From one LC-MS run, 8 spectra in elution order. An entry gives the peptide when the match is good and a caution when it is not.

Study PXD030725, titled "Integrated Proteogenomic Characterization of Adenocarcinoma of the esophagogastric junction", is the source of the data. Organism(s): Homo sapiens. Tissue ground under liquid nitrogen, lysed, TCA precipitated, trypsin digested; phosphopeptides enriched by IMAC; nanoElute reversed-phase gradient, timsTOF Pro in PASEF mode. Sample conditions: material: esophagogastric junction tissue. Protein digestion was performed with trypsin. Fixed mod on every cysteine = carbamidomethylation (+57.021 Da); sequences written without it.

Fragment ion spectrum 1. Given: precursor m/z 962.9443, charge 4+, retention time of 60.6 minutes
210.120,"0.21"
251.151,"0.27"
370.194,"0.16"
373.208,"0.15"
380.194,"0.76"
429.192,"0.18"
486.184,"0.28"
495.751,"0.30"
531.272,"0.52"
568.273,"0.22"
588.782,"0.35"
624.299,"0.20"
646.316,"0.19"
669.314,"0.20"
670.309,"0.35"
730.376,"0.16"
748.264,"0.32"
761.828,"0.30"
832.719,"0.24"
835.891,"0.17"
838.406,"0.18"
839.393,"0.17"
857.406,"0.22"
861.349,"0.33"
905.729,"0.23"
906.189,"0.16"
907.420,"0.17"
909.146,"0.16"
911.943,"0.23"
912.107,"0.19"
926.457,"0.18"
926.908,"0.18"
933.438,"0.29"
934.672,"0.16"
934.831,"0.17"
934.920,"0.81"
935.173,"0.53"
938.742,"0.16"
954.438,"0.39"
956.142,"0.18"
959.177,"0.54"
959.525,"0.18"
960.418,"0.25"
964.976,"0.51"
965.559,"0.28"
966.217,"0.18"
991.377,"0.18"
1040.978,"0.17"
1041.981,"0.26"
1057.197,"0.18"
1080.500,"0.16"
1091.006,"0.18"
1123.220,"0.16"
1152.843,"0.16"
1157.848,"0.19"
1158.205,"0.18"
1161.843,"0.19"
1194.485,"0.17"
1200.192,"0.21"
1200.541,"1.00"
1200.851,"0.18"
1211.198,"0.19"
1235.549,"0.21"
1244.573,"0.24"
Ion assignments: y12++ (669.314), y18++ (1040.978), y32+++ (1200.192), b2+ (251.151), b3+ (380.194), b9++ (495.751), b10++ (531.272), b11++ (588.782), b12++ (624.299), b14++ (761.828), b32+++ (1211.198), y21-NH3++ (1235.549)
Interpretation: IHEVSTVSHADADCFVCVFLSHGEGNHIYAYDAK (0.90)

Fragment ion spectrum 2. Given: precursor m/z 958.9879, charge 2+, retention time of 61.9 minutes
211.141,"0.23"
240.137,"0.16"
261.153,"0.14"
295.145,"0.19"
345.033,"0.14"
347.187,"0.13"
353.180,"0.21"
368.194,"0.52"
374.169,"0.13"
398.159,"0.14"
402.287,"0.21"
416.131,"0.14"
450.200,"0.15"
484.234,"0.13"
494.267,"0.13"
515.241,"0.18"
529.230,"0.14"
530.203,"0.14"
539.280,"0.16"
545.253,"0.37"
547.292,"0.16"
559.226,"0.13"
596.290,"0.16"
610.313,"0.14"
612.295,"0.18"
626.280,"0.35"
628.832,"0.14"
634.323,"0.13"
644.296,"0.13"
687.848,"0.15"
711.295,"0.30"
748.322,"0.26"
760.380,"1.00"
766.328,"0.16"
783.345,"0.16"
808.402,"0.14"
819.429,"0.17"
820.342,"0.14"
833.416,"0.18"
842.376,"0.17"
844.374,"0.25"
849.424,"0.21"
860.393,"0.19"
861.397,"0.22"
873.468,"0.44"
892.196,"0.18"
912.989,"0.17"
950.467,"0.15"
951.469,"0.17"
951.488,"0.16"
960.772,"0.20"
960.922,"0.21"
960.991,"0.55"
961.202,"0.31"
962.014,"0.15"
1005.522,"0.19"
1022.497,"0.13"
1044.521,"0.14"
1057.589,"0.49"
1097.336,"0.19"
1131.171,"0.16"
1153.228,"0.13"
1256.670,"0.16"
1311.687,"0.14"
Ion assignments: y3+ (347.187), y7+ (760.380), y8+ (873.468), y10+ (1057.589), y15++ (808.402), b5+ (545.253), b8+ (860.393), b10+ (1044.521), b8-H2O+ (842.376), p-NH3++ (950.467), b8+ iso1 (861.397)
Interpretation: STINESDIAILGEVQAEK (0.90)

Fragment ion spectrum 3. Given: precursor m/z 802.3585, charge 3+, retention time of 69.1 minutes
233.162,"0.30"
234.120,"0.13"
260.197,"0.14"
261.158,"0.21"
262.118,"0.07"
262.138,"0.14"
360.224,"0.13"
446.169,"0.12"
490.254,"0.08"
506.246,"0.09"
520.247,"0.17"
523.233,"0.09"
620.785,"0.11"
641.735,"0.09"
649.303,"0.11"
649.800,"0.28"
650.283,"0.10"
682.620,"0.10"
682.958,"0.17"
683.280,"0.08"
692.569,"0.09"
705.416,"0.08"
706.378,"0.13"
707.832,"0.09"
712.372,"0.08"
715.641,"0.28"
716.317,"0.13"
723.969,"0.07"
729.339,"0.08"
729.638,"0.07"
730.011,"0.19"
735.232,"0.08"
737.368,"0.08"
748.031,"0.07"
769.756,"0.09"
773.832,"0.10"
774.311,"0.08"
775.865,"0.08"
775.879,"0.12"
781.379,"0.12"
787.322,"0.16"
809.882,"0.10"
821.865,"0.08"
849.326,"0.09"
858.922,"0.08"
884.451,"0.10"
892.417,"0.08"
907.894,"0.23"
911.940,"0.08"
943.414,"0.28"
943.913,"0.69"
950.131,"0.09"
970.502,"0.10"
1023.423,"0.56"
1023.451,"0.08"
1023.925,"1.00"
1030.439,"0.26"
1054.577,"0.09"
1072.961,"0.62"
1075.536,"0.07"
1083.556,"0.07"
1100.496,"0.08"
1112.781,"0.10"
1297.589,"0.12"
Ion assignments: y2+ (262.138), y4+ (490.254), y5+ (650.283), y8+ (1030.439), y10++ (620.785), y11+ (1297.589), y11++ (649.303), y15++ (907.894), y16++ (943.414), y17++ (1023.423), y17+++ (682.620), y18++ (1072.961), y18+++ (715.641), b2+ (261.158), b3+ (360.224), a2+ (233.162), int VCAD (446.169), y17+++ iso1 (682.958), y17++ iso1 (1023.925)
Interpretation: FLVCADCEIGPIGWHCLDDK (0.99)

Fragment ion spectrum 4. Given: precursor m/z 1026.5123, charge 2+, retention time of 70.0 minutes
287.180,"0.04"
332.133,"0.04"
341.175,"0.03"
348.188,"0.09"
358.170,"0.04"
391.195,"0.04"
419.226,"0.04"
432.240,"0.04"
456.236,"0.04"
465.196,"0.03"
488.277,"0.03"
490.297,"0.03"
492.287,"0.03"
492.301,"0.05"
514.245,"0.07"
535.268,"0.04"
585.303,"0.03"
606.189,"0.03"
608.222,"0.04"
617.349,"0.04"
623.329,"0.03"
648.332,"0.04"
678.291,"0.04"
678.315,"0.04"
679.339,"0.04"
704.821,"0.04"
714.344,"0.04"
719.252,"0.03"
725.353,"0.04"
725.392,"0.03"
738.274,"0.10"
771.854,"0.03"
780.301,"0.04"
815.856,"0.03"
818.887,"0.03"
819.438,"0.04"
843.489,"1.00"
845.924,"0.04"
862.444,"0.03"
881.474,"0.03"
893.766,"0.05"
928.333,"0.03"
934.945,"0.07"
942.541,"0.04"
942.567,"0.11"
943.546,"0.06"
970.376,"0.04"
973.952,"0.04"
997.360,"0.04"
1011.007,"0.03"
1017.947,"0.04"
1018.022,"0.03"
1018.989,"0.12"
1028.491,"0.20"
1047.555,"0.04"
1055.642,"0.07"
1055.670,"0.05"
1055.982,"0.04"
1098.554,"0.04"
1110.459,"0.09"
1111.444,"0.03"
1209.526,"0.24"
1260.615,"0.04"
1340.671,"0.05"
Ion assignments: y8+ (843.489), y9+ (942.567), y10+ (1055.642), b5+ (514.245), b8+ (997.360), b9+ (1110.459), b10+ (1209.526), y12-H2O++ (679.339), y14-NH3++ (818.887)
Interpretation: ALVDDYCCLVPGSIQTLK (0.60); alternatively another sequence or form (0.40)

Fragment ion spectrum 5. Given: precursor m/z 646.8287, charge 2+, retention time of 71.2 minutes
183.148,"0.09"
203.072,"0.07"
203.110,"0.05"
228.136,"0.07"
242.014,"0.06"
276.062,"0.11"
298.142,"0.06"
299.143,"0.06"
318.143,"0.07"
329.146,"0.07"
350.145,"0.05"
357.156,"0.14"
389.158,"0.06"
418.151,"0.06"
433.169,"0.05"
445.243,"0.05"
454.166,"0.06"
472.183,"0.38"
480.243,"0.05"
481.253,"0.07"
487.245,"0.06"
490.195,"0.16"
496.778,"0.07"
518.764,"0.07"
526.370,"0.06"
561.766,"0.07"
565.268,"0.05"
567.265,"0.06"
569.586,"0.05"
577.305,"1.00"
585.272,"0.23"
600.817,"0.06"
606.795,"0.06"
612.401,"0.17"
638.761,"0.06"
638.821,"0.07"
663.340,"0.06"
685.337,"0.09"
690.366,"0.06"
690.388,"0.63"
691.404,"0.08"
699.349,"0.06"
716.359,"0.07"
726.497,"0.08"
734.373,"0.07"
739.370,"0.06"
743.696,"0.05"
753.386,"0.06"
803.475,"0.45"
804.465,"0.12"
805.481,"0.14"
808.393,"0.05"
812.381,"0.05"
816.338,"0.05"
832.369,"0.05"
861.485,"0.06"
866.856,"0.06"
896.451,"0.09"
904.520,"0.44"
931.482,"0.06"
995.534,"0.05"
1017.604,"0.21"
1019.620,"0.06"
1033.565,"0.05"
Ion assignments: y5+ (577.305), y6+ (690.388), y7+ (803.475), y8+ (904.520), y9+ (1017.604), b2+ (276.062), b4+ (490.195), b6+ (716.359), b4-H2O+ (472.183), b5-H2O+ (585.272)
Interpretation: DCLTLIPAFSR (0.99)

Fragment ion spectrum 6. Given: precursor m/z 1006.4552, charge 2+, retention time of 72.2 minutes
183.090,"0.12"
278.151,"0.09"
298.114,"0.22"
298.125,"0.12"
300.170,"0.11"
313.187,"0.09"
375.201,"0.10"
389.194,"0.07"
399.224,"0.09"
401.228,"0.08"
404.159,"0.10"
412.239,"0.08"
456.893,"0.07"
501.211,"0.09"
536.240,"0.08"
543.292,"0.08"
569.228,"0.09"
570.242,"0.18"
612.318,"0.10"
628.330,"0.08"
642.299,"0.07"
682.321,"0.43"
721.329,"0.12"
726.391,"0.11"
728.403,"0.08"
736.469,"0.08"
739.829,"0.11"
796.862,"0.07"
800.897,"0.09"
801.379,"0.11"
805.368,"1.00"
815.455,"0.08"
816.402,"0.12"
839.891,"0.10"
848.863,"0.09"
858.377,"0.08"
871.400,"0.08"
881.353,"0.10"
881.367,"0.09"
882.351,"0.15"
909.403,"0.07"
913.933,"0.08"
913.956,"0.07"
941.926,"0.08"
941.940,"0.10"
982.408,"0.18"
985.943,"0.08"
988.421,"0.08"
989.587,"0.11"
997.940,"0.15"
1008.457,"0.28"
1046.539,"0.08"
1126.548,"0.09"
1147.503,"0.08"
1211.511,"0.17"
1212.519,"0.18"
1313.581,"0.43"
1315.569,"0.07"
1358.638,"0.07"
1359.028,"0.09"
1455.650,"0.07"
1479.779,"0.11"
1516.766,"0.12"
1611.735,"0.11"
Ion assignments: y2+ (278.151), y6+ (721.329), y7+ (881.367), y8+ (982.408), y10+ (1211.511), y14++ (805.368), y16++ (941.926), b7+ (801.379), y14-NH3++ (796.862), y15-H2O++ (839.891), b2-H2O+ (298.114), b5-H2O+ (569.228), b6-H2O+ (682.321), p-NH3++ (997.940), int PSLT (399.224), int PSLTTQ (628.330), y10+ iso1 (1212.519)
Interpretation: (+42.01)-SWSPSLTTQTCGAWEMK (0.90)

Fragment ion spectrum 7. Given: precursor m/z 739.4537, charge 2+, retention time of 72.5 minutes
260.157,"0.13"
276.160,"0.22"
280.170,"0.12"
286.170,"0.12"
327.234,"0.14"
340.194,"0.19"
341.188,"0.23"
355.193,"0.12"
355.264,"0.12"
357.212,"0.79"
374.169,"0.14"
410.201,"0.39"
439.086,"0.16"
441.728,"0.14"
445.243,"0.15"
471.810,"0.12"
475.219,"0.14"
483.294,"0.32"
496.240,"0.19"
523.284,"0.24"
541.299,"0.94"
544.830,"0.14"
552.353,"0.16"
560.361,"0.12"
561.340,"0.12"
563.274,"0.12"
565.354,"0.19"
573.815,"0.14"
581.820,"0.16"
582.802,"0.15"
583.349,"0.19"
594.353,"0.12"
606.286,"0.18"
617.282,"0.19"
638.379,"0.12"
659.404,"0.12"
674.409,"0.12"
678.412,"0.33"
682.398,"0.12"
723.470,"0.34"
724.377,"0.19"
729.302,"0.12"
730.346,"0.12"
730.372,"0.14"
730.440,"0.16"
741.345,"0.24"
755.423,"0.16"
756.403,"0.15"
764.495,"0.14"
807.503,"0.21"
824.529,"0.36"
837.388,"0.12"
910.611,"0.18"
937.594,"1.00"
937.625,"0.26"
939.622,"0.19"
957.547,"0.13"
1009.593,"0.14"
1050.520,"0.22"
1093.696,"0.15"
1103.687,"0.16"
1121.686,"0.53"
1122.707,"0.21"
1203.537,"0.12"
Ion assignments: y2+ (260.157), y3+ (357.212), y5+ (541.299), y7+ (755.423), b7+ (723.470), b8+ (824.529), b9+ (937.594), b11+ (1121.686), b11++ (561.340), y5-H2O+ (523.284), y13-NH3++ (674.409), b8-NH3+ (807.503), b11-H2O+ (1103.687), b11-H2O++ (552.353), p-H2O++ (730.440), int PSPQ (410.201)
Interpretation: IKPTGLLTIPSPQI (0.90)

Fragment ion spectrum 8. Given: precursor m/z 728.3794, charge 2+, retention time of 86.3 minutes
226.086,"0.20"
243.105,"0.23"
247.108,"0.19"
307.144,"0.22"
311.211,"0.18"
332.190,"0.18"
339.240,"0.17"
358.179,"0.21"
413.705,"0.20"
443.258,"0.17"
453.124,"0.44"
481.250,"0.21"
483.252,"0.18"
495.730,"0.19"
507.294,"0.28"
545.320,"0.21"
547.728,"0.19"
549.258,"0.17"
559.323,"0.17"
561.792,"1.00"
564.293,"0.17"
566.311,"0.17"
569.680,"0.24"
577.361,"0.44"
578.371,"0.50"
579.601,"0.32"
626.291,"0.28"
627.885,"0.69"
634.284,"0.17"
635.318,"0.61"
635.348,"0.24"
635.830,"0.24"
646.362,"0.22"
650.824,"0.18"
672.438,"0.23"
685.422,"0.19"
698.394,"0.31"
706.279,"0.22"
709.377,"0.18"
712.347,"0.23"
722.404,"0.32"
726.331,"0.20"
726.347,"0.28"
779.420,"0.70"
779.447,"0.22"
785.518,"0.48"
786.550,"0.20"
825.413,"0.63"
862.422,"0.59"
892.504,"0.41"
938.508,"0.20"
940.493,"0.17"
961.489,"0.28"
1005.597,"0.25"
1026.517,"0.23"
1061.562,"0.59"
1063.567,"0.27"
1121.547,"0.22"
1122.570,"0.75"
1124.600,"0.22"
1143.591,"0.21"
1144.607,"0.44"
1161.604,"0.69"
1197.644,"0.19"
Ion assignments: y4+ (566.311), y5+ (726.347), y6+ (825.413), y7+ (938.508), y9+ (1122.570), y9++ (561.792), y10++ (635.318)
Interpretation: VSFPSLVCFLMR (0.99)